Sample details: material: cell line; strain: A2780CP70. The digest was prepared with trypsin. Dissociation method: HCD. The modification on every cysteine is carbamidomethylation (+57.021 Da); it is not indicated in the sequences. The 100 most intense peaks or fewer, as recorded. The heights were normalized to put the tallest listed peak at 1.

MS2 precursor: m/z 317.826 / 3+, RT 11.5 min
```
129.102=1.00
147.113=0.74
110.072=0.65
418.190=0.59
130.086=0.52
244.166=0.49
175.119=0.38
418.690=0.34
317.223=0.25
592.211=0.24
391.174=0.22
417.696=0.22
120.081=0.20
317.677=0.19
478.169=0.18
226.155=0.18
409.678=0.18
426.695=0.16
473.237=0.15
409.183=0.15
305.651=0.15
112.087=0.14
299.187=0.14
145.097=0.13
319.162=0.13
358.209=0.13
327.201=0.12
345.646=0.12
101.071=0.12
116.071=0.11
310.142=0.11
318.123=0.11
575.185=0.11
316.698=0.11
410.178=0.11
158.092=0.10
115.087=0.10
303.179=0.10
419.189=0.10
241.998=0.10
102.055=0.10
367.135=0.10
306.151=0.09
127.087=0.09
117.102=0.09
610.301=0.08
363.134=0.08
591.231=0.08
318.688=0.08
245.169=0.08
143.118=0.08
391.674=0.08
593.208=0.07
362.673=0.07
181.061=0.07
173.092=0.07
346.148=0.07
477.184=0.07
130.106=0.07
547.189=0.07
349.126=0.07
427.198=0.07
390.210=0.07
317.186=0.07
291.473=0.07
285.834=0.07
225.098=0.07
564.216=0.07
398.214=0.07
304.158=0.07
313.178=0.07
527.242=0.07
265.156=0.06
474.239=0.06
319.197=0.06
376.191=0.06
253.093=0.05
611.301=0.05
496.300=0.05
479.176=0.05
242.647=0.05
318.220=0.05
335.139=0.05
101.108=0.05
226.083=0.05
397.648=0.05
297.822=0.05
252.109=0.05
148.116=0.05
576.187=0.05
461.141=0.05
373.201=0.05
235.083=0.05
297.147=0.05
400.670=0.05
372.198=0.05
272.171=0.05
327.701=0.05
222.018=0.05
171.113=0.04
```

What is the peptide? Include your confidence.
1. VQNHDNPK (99%)

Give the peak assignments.
* 147.113 = y1
* 244.166 = y2
* 358.209 = y3
* 473.237 = y4
* 305.651 = y5^2
* 362.673 = y6^2
* 129.102 = y1-18
* 130.086 = y1-17
* 226.155 = y2-18
* 417.696 = y7-18^2
* 418.190 = y7-17^2
* 367.135 = int NHD
* 101.071 = imm(Q)
* 101.108 = imm(K)
* 110.072 = imm(H)
* 130.106 = y1-18 13C
* 148.116 = y1 13C
* 245.169 = y2 13C
* 306.151 = y5^2 13C
* 418.690 = y7-17^2 13C
* 419.189 = y7-17^2 13C2
* 474.239 = y4 13C

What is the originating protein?
Iron-sulfur clusters transporter ABCB7, mitochondrial (ABCB7, O75027), residues 712 to 719.